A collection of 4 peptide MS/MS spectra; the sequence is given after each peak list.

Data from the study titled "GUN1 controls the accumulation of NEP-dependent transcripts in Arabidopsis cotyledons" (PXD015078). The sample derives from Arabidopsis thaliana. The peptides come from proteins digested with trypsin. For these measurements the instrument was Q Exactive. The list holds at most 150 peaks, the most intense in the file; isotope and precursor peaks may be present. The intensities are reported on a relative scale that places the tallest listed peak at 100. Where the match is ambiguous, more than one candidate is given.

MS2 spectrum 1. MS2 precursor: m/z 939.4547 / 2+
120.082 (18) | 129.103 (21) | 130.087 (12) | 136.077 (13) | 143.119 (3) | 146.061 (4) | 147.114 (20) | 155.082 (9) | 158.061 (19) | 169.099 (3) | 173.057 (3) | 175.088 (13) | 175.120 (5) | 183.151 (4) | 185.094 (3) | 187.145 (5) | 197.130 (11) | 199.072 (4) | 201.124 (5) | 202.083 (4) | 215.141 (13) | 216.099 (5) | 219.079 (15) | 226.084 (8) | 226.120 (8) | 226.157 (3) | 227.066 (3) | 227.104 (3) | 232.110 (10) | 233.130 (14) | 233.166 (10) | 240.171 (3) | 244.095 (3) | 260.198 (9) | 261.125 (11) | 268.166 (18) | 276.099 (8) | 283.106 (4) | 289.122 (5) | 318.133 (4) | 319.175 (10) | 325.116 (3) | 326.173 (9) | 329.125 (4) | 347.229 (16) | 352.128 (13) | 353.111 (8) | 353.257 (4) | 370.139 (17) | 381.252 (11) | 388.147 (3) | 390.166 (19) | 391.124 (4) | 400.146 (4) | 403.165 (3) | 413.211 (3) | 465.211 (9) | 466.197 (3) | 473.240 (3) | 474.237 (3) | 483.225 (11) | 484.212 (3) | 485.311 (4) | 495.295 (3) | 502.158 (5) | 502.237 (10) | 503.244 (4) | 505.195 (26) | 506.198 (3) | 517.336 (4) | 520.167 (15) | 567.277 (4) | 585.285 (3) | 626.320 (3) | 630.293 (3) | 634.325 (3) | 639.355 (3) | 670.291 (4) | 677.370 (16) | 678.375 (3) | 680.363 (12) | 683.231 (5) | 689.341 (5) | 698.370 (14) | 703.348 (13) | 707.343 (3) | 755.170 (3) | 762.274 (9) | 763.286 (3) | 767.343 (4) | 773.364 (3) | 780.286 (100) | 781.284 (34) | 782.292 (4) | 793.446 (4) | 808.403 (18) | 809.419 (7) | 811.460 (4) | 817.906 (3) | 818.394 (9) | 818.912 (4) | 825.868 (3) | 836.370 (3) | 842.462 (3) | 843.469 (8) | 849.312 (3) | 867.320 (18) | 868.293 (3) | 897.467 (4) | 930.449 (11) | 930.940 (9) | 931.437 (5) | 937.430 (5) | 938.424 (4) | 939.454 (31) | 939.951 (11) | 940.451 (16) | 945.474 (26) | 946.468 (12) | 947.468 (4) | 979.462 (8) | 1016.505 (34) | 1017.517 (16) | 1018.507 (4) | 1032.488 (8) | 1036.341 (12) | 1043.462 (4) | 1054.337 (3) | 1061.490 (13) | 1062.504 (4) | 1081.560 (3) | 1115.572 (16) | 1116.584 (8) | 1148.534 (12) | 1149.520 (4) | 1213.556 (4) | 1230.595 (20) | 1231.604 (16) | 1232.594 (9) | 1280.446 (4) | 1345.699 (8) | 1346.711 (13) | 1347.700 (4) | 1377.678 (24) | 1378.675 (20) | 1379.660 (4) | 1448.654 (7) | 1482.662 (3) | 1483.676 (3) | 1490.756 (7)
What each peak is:
| m/z | ion |
|---|---|
| 147.114 | y1+ +K |
| 260.198 | y2+ +L |
| 347.229 | y3+ +S |
| 517.336 | y5+ +GL |
| 677.370 | y6+ +C(+57.02) |
| 808.403 | y7+ +M |
| 945.474 | y8+ +H |
| 473.240 | y8++ |
| 1016.505 | y9+ +A |
| 1115.572 | y10+ +V |
| 1230.595 | y11+ +D |
| 1377.678 | y12+ +F |
| 689.341 | y12++ |
| 1490.756 | y13+ +L |
| 817.906 | y15++ +GS |
| 244.095 | b2+ +EN |
| 388.147 | b4+ +GS |
| 129.103 | y1-H2O+ |
| 130.087 | y1-NH3+ |
| 1213.556 | y11-NH3+ |
| 226.084 | b2-H2O+ |
| 227.066 | b2-NH3+ |
| 283.106 | b3-H2O+ |
| 370.139 | b4-H2O+ |
| 483.225 | b5-H2O+ |
| 484.212 | b5-NH3+ |
| 630.293 | b6-H2O+ |
| 216.099 | a2+ |
| 930.449 | parent-H2O++ |
| 939.454 | parent++ |
| 120.082 | imm. F |
| 678.375 | y6+ isotope |
| 939.951 | parent++ isotope |
| 940.451 | parent++ 2nd isotope |
| 1017.517 | y9+ isotope |
| 1116.584 | y10+ isotope |
| 1231.604 | y11+ isotope |
| 1378.675 | y12+ isotope |
Peptide call: ENGSLFDVAHMC(+57.02)GLSLK, probability 99%

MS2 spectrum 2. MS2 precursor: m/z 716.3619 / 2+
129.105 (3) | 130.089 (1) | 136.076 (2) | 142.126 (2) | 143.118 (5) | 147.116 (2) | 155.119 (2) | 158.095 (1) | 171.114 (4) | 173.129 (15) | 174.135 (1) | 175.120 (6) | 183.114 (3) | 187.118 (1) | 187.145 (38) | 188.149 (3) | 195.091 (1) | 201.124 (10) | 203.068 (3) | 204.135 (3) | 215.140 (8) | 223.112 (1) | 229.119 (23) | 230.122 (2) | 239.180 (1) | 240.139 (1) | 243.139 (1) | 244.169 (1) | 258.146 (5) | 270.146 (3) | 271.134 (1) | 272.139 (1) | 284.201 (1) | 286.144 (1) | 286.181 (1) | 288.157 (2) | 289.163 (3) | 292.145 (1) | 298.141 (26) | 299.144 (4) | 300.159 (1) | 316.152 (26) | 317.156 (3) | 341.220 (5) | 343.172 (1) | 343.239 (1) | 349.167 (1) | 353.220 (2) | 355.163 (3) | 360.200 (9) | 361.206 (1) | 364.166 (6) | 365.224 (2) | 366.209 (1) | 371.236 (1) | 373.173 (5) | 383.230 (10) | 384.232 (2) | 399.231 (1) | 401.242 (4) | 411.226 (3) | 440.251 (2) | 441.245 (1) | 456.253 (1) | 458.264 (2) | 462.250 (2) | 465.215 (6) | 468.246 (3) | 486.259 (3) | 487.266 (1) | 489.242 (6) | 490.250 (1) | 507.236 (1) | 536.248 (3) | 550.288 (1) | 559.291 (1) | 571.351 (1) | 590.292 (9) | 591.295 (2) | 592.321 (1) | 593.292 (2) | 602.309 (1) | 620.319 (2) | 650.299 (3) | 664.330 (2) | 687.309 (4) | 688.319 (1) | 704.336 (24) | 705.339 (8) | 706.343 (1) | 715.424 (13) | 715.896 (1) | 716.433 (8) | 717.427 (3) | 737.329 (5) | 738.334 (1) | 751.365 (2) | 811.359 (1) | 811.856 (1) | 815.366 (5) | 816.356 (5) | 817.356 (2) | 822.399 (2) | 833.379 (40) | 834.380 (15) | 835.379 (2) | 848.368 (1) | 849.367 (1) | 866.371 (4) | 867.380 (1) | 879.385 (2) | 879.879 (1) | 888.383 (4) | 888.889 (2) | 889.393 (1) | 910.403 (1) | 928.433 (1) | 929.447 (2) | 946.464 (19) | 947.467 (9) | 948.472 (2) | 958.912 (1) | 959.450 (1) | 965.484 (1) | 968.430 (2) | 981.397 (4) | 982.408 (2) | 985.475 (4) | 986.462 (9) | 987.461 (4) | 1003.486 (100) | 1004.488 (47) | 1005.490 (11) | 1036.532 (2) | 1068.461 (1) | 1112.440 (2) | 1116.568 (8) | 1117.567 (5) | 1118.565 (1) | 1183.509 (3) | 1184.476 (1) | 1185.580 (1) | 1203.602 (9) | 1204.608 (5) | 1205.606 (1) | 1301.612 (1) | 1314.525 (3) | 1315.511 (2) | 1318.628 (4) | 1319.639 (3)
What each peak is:
| m/z | ion |
|---|---|
| 175.120 | y1+ +R |
| 289.163 | y2+ +N |
| 360.200 | y3+ +A |
| 489.242 | y4+ +E |
| 590.292 | y5+ +T |
| 704.336 | y6+ +N |
| 833.379 | y7+ +E |
| 946.464 | y8+ +L |
| 1003.486 | y9+ +G |
| 1116.568 | y10+ +I |
| 1203.602 | y11+ +S |
| 602.309 | y11++ |
| 1318.628 | y12+ +D |
| 229.119 | b2+ +LD |
| 316.152 | b3+ +S |
| 486.259 | b5+ +IG |
| 158.095 | y1-NH3+ |
| 272.139 | y2-NH3+ |
| 343.172 | y3-NH3+ |
| 687.309 | y6-NH3+ |
| 815.366 | y7-H2O+ |
| 816.356 | y7-NH3+ |
| 985.475 | y9-H2O+ |
| 986.462 | y9-NH3+ |
| 1301.612 | y12-NH3+ |
| 298.141 | b3-H2O+ |
| 411.226 | b4-H2O+ |
| 468.246 | b5-H2O+ |
| 201.124 | a2+ |
| 288.157 | a3+ |
| 458.264 | a5+ |
| 143.118 | internal IG-CO |
| 171.114 | internal IG |
| 203.068 | internal DS |
| 258.146 | internal SIG |
| 300.159 | internal GLE |
| 373.173 | internal DSIG |
| 230.122 | b2+ isotope |
| 299.144 | b3-H2O+ isotope |
| 317.156 | b3+ isotope |
| 361.206 | y3+ isotope |
| 487.266 | b5+ isotope |
| 490.250 | y4+ isotope |
| 591.295 | y5+ isotope |
| 705.339 | y6+ isotope |
| 706.343 | y6+ 2nd isotope |
| 817.356 | y7-NH3+ isotope |
| 834.380 | y7+ isotope |
| 835.379 | y7+ 2nd isotope |
| 947.467 | y8+ isotope |
| 948.472 | y8+ 2nd isotope |
| 987.461 | y9-NH3+ isotope |
| 1004.488 | y9+ isotope |
| 1005.490 | y9+ 2nd isotope |
| 1117.567 | y10+ isotope |
| 1118.565 | y10+ 2nd isotope |
| 1204.608 | y11+ isotope |
| 1205.606 | y11+ 2nd isotope |
| 1319.639 | y12+ isotope |
Peptide call: LDSIGLENTEANR, probability 99%

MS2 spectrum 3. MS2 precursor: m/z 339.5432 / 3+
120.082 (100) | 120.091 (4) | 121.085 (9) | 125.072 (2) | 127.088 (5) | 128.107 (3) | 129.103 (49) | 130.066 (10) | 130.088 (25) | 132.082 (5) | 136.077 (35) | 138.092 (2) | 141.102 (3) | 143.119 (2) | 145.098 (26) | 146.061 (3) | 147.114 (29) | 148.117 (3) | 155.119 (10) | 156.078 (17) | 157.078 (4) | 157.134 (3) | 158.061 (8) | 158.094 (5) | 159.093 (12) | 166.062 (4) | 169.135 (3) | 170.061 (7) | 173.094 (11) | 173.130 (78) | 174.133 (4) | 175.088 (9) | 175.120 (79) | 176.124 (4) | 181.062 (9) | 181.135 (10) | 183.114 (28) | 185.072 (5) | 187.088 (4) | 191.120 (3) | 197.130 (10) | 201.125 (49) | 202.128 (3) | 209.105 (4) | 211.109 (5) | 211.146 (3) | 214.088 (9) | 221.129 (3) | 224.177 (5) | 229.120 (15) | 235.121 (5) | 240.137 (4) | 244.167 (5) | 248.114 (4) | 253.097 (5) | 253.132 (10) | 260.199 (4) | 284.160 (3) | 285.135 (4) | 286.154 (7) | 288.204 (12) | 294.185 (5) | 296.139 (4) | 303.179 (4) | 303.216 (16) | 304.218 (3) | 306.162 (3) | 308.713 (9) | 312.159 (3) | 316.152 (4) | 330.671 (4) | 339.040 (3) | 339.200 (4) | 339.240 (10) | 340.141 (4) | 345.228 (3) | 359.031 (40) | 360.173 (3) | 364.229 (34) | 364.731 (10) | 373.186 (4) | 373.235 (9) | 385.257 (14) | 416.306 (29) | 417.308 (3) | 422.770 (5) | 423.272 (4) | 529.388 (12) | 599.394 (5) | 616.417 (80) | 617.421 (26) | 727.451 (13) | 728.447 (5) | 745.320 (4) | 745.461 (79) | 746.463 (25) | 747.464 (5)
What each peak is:
| m/z | ion |
|---|---|
| 175.120 | y1+ +R |
| 303.216 | y2+ +K |
| 416.306 | y3+ +L |
| 529.388 | y4+ +I |
| 616.417 | y5+ +S |
| 308.713 | y5++ |
| 745.461 | y6+ +E |
| 373.235 | y6++ |
| 422.770 | y7++ +V |
| 173.094 | b2+ +AT |
| 158.094 | y1-NH3+ |
| 599.394 | y5-NH3+ |
| 727.451 | y6-H2O+ |
| 364.229 | y6-H2O++ |
| 145.098 | a2+ |
| 244.167 | a3+ |
| 316.152 | internal VES |
| 176.124 | y1+ isotope |
| 304.218 | y2+ isotope |
| 364.731 | y6-H2O++ isotope |
| 417.308 | y3+ isotope |
| 423.272 | y7++ isotope |
| 617.421 | y5+ isotope |
| 746.463 | y6+ isotope |
| 747.464 | y6+ 2nd isotope |
Peptide call: ATVESILKR, probability 99%

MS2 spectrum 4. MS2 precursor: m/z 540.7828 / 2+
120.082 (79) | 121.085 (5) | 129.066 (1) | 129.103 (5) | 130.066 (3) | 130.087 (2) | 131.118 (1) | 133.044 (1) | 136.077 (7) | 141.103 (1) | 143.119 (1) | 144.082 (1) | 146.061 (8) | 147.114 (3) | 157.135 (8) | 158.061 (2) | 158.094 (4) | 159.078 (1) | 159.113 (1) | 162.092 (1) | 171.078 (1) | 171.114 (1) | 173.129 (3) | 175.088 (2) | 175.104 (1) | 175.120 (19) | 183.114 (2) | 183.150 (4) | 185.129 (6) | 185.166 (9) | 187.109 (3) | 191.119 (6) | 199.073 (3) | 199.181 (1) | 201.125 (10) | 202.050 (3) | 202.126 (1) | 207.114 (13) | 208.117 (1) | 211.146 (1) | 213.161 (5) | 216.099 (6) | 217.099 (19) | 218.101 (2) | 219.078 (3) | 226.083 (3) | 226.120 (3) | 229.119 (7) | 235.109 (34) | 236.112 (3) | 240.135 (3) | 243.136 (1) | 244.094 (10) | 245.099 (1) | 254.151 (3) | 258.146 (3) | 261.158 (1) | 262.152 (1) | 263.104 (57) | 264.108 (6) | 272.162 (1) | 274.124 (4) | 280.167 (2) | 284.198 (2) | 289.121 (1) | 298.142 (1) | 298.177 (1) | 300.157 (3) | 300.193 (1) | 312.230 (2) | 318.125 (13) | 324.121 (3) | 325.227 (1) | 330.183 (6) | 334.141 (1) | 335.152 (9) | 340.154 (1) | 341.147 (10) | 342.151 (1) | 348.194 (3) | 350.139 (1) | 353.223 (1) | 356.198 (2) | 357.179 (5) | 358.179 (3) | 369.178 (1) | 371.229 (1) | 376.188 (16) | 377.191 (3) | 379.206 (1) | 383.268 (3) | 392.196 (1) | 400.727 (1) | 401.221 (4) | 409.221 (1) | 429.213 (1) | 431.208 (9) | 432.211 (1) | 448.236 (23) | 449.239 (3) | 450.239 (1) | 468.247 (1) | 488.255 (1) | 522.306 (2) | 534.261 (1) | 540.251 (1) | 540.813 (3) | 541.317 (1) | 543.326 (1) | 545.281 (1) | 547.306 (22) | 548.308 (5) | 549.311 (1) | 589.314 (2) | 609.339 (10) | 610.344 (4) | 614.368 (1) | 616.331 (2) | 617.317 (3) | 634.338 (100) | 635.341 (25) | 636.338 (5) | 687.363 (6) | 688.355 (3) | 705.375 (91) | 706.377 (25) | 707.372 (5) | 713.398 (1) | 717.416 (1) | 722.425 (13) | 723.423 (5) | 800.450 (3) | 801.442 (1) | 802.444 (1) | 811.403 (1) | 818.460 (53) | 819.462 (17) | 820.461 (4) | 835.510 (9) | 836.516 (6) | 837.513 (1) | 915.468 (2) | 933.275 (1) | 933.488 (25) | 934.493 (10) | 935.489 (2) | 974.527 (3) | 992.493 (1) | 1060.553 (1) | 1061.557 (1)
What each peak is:
| m/z | ion |
|---|---|
| 175.120 | y1+ +R |
| 335.152 | y2+ +C(+57.02) |
| 448.236 | y3+ +L |
| 547.306 | y4+ +V |
| 634.338 | y5+ +S |
| 705.375 | y6+ +A |
| 818.460 | y7+ +L |
| 933.488 | y8+ +D |
| 263.104 | b2+ +FD |
| 376.188 | b3+ +L |
| 534.261 | b5+ +AS |
| 158.094 | y1-NH3+ |
| 318.125 | y2-NH3+ |
| 431.208 | y3-NH3+ |
| 616.331 | y5-H2O+ |
| 617.317 | y5-NH3+ |
| 687.363 | y6-H2O+ |
| 688.355 | y6-NH3+ |
| 800.450 | y7-H2O+ |
| 400.727 | y7-H2O++ |
| 401.221 | y7-NH3++ |
| 429.213 | b4-H2O+ |
| 235.109 | a2+ |
| 348.194 | a3+ |
| 157.135 | internal LA-CO |
| 159.078 | internal AS |
| 159.113 | internal SV-CO |
| 185.129 | internal LA |
| 185.166 | internal VL-CO |
| 187.109 | internal SV |
| 201.125 | internal DL-CO |
| 213.161 | internal VL |
| 229.119 | internal DL |
| 240.135 | internal ASV-H2O |
| 254.151 | internal LAS-H2O |
| 258.146 | internal ASV |
| 272.162 | internal LAS |
| 274.124 | internal LC(+57.02) |
| 300.157 | internal DLA |
| 300.193 | internal SVL |
| 371.229 | internal LASV |
| 120.082 | imm. F |
| 133.044 | imm. C(cam) |
| 121.085 | imm. F isotope |
| 202.126 | internal DL-CO isotope |
| 236.112 | a2+ isotope |
| 264.108 | b2+ isotope |
| 377.191 | b3+ isotope |
| 432.211 | y3-NH3+ isotope |
| 449.239 | y3+ isotope |
| 450.239 | y3+ 2nd isotope |
| 548.308 | y4+ isotope |
| 549.311 | y4+ 2nd isotope |
| 635.341 | y5+ isotope |
| 706.377 | y6+ isotope |
| 819.462 | y7+ isotope |
| 820.461 | y7+ 2nd isotope |
| 934.493 | y8+ isotope |
| 935.489 | y8+ 2nd isotope |
Peptide call: FDLASVLC(+57.02)R, probability 99%